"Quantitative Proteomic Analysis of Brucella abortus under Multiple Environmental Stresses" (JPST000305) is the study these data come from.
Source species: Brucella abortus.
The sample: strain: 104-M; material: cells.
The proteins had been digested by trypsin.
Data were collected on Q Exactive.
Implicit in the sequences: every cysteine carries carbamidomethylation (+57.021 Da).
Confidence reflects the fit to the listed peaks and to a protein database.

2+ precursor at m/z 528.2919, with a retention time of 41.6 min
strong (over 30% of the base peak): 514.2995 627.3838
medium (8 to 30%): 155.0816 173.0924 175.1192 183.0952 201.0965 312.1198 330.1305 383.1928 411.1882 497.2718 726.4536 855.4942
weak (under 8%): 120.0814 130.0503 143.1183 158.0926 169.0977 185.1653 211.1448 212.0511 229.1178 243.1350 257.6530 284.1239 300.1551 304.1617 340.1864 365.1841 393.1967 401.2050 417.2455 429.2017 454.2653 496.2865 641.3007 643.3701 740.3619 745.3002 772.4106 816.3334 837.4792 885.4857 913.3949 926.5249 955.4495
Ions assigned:
175.1192 → y(1)+
304.1617 → y(2)+
417.2455 → y(3)+
514.2995 → y(4)+
257.6530 → y(4)++
627.3838 → y(5)+
726.4536 → y(6)+
855.4942 → y(7)+
926.5249 → y(8)+
330.1305 → b(3)+
429.2017 → b(4)+
158.0926 → y(1)-NH3+
496.2865 → y(4)-H2O+
497.2718 → y(4)-NH3+
837.4792 → y(7)-H2O+
312.1198 → b(3)-H2O+
411.1882 → b(4)-H2O+
173.0924 → a(2)+
401.2050 → a(4)+
211.1448 → int. IP
229.1178 → int. EV
243.1350 → int. LE
300.1551 → int. AEV
340.1864 → int. PLE
Peptide call: EAEVIPLER 99%
PTMs: none; Monoisotopic mass: 1054.5659 Da; Error: +3.2 ppm; Share of listed intensity explained: 73%; Source protein: PyrC-2, dihydroorotase, multifunctional complex type (pyrC-2, Q577Z9); Organism: Brucella abortus; Observed mass: 1054.569 Da; Order taken from the database: none